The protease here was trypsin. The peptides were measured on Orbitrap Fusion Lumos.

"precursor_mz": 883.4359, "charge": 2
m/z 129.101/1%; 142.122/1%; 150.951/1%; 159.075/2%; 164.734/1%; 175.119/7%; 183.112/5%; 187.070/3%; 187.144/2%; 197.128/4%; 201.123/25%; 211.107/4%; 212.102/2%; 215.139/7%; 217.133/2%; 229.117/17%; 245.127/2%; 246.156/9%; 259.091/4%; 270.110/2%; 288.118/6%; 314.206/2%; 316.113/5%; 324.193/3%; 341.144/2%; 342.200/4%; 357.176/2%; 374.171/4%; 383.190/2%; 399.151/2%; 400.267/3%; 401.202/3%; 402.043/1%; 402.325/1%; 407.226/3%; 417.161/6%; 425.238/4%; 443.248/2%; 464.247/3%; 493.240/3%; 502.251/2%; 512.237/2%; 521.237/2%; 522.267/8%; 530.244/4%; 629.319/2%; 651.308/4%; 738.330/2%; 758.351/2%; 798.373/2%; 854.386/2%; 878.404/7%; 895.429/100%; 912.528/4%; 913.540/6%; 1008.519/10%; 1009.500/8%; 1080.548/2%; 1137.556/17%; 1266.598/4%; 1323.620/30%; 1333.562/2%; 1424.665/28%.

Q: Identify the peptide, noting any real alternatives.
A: EVLTGEEIPFEFEAR (confidence 0.99)

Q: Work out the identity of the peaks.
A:
internal TG 159.075
y1 175.119
internal GE 187.070
internal LT-CO 187.144
internal LT-H2O 197.128
a2 201.123
b2-H2O 211.107
internal LT 215.139
internal PF-CO 217.133
b2 229.117
internal PF 245.127
y2 246.156
internal EE 259.091
internal TGE-H2O 270.110
internal TGE 288.118
a3 314.206
internal GEE 316.113
b3-H2O 324.193
b3 342.200
internal PFE 374.171
internal LTGE 401.202
internal TGEE 417.161
b4-H2O 425.238
b4 443.248
internal PFEF 521.237
y4 522.267
b6 629.319
y5 651.308
b7 758.351
y6 798.373
y7-NH3 878.404
y7 895.429
y8 1008.519
y9 1137.556
y10 1266.598
y11 1323.620
y12 1424.665